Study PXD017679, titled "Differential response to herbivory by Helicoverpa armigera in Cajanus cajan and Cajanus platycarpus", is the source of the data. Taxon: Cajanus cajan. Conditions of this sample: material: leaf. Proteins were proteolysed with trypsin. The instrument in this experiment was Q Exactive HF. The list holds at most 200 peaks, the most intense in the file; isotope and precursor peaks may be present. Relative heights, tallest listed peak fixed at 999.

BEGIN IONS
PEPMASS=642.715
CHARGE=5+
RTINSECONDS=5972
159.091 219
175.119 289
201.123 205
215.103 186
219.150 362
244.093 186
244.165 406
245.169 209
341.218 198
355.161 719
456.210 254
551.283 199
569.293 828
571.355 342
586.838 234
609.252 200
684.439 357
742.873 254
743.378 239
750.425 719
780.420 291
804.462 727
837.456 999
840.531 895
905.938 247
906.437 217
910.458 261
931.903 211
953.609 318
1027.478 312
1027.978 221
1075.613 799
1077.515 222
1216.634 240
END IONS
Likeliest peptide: TPAADIVGNAFVDQYYHMLHESPELVHR [90%]
Mods: none | Explained intensity: 48% | Bond coverage: 10 of 27 | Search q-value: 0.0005 | From protein: G3BP-like protein (KK1_002613, A0A151SNL5) | Protein's organism: Cajanus cajan | Observed mass: 3208.539 Da | Order not shown by the fragments: T1-D5, V7-A10, F11-V12, D13-Q14, H17-M18, L19-E21, P23-H27
Matched peaks: y1 = 175.12 | int PAAD = 355.16 | b5 = 456.21 | b6-H2O = 551.28 | b6 = 569.29 | y12++ = 742.87 | y12++ 13C = 743.38 | y6 = 750.43 | y7 = 837.46 | y14++ = 905.94 | y14++ 13C = 906.44 | b10 = 910.46 | y16++ = 1027.48 | y16++ 13C = 1027.98 | y10 = 1216.63
Likely also present: VTMLGVIPSIVR, 2+, precursor 642.89. Ions: b2 = 201.12 | y5 = 571.36 | y6 = 684.44 | y8 = 840.53 | y9 = 953.61